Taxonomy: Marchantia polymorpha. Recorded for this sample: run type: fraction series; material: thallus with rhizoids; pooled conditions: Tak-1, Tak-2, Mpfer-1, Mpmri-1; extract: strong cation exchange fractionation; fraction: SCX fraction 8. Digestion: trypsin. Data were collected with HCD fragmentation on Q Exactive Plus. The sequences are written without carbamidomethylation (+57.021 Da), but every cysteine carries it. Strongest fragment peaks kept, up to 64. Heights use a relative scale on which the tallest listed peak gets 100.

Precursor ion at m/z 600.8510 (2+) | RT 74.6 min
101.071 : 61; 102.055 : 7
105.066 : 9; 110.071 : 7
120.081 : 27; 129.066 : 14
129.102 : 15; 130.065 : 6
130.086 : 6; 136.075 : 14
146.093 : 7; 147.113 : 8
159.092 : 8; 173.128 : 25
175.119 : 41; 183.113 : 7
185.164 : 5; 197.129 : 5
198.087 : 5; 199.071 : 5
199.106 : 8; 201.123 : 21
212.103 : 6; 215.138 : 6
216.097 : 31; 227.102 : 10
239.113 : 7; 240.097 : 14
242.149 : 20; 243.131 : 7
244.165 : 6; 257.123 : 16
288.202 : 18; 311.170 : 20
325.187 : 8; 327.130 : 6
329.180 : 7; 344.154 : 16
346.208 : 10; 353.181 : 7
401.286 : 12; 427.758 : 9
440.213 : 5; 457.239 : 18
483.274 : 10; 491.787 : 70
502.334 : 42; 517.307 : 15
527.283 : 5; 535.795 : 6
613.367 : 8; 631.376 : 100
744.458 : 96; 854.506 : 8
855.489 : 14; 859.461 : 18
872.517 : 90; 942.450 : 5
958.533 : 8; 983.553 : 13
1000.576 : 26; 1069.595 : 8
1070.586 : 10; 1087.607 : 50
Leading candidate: ISQQIETLLR
Chance of being right: 0.99
Modifications: none
Elemental formula: C52H93N15O17
Monoisotopic mass: 1199.6874 Da
Precursor mass error: +0.1 ppm
Source protein: RING-type E3 ubiquitin transferase (AXG93_2294s1180, A0A176WGY8)
Taxon: Marchantia polymorpha
Annotation:
101.071 : 61 imm. Q; 102.055 : 7 imm. E
105.066 : 9 ?; 110.071 : 7 ?
120.081 : 27 ?; 129.066 : 14 ?
129.102 : 15 ?; 130.065 : 6 ?
130.086 : 6 ?; 136.075 : 14 ?
146.093 : 7 ?; 147.113 : 8 ?
159.092 : 8 ?; 173.128 : 25 a2
175.119 : 41 y1; 183.113 : 7 b2-18
185.164 : 5 ?; 197.129 : 5 int(TL-18)
198.087 : 5 int(SQ-18); 199.071 : 5 ?
199.106 : 8 ?; 201.123 : 21 b2
212.103 : 6 ?; 215.138 : 6 int(TL)
216.097 : 31 int(SQ); 227.102 : 10 ?
239.113 : 7 ?; 240.097 : 14 ?
242.149 : 20 int(QI); 243.131 : 7 int(IE)
244.165 : 6 ?; 257.123 : 16 int(QQ)
288.202 : 18 y2; 311.170 : 20 b3-18
325.187 : 8 ?; 327.130 : 6 ?
329.180 : 7 b3; 344.154 : 16 int(SQQ)
346.208 : 10 ?; 353.181 : 7 ?
401.286 : 12 y3; 427.758 : 9 y7-18^2+
440.213 : 5 b4-17; 457.239 : 18 b4
483.274 : 10 ?; 491.787 : 70 y8-18^2+
502.334 : 42 y4; 517.307 : 15 ?
527.283 : 5 ?; 535.795 : 6 y9-17^2+
613.367 : 8 y5-18; 631.376 : 100 y5
744.458 : 96 y6; 854.506 : 8 y7-18
855.489 : 14 y7-17; 859.461 : 18 ?
872.517 : 90 y7; 942.450 : 5 ?
958.533 : 8 ?; 983.553 : 13 y8-17
1000.576 : 26 y8; 1069.595 : 8 y9-18
1070.586 : 10 y9-17; 1087.607 : 50 y9